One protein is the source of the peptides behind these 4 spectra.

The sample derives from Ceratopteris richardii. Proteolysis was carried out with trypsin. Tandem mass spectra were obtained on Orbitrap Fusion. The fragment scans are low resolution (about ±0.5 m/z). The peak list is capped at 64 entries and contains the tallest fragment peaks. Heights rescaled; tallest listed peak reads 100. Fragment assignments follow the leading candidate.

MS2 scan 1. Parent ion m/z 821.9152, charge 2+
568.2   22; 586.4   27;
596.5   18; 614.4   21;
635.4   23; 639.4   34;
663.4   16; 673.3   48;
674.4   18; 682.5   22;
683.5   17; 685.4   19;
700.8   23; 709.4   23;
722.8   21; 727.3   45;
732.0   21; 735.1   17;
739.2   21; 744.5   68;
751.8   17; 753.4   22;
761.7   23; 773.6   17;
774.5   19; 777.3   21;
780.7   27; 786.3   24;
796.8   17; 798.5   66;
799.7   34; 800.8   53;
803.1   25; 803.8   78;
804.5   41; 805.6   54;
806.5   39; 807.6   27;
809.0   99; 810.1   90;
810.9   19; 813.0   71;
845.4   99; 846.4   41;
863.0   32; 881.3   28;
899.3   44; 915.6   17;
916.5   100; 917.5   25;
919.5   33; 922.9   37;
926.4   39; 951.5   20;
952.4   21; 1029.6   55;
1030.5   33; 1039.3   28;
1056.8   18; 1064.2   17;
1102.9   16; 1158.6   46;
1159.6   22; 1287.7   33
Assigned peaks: {"673.3": "y5", "744.5": "y6 +A", "845.4": "y7 +T", "916.5": "y8 +A", "1029.6": "y9 +I", "1158.6": "y10 +E", "1287.7": "y11 +E", "700.8": "y12++ +I", "614.4": "b5", "727.3": "b6 +I", "798.5": "b7 +A", "709.4": "b6-H2O", "586.4": "a5", "813.0": "prec-H2O++", "674.4": "y5 13C", "846.4": "y7 13C", "917.5": "y8 13C", "1030.5": "y9 13C", "1159.6": "y10 13C"}
Rank 1: ELIEEIATADTYFK
Estimated probability: 0.99
Could also be: none

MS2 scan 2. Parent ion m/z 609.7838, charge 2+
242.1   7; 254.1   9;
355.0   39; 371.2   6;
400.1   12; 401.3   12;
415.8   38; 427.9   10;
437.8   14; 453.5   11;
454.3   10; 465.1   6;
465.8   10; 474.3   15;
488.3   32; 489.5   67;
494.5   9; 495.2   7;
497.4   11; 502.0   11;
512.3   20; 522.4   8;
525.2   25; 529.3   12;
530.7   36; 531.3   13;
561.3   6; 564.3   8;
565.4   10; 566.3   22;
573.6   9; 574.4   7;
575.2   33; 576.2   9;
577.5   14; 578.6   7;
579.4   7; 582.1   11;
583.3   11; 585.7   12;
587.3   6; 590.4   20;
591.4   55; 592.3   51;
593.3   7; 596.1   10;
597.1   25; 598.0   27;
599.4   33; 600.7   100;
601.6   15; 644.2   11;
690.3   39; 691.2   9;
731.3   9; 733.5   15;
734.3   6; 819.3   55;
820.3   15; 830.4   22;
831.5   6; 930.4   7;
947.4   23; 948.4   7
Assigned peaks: {"488.3": "y4", "575.2": "y5 +S", "690.3": "y6 +D", "819.3": "y7 +E", "947.4": "y8 +Q", "474.3": "y8++", "530.7": "y9++ +L", "400.1": "b4", "529.3": "b5 +E", "644.2": "b6 +D", "731.3": "b7 +S", "930.4": "y8-NH3", "254.1": "b3-H2O", "512.3": "b5-NH3", "600.7": "prec-H2O++", "576.2": "y5 13C", "691.2": "y6 13C", "820.3": "y7 13C", "948.4": "y8 13C"}
Rank 1: ASLQEDSPTDR
Estimated probability: 0.99
Could also be: none

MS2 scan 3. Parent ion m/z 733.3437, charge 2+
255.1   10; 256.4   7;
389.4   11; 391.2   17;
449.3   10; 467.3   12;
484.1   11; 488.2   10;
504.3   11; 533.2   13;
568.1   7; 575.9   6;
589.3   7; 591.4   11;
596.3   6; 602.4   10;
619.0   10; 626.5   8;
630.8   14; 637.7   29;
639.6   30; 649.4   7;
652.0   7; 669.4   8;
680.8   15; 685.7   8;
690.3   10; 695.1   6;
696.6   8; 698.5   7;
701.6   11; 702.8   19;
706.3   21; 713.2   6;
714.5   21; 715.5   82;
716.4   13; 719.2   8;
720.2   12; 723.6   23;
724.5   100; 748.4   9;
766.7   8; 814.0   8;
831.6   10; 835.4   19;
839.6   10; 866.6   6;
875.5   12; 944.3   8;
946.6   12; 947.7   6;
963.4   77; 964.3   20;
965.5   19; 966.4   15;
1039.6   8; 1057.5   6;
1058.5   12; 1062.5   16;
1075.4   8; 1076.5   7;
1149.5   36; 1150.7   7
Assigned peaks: {"391.2": "y3 +TDR", "504.3": "y4 +L", "591.4": "y5 +S", "706.3": "y6 +D", "835.4": "y7 +E", "963.4": "y8 +Q", "1062.5": "y9 +V", "1149.5": "y10 +S", "639.6": "y12++ +GA", "875.5": "b9", "1075.4": "b11 +SL", "944.3": "b10-H2O", "1057.5": "b11-H2O", "1058.5": "b11-NH3", "724.5": "prec-H2O++", "964.3": "y8 13C", "1150.7": "y10 13C"}
Rank 1: STGASVQEDSLTDR
Estimated probability: 0.99
Could also be: none

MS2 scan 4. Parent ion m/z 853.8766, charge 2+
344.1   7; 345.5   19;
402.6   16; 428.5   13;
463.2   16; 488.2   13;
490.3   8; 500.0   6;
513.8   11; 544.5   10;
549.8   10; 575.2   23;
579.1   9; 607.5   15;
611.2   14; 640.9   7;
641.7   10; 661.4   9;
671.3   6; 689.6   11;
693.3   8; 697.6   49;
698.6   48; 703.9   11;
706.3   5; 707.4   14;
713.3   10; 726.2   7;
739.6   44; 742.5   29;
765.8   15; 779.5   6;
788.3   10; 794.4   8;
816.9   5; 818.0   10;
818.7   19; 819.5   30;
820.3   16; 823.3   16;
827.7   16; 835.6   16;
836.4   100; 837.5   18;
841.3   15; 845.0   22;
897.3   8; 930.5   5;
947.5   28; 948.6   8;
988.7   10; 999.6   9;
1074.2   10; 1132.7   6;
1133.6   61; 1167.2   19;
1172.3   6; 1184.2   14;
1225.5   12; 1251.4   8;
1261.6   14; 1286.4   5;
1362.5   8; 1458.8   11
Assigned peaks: {"488.2": "y4", "819.5": "y7 +EDS", "947.5": "y8 +Q", "1133.6": "y10 +SV", "1261.6": "y12 +GA", "661.4": "b7", "1132.7": "b11", "930.5": "y8-NH3", "1458.8": "y14-H2O", "794.4": "y15-H2O++", "742.5": "b8-H2O", "999.6": "b10-H2O", "845.0": "prec-H2O++", "820.3": "y7 13C", "948.6": "y8 13C"}
Rank 1: TENTGASVQEDSPTDR
Estimated probability: 0.99
Could also be: none

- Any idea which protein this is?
  Uncharacterized protein (KP509_34G055000, A0A8T2QK62).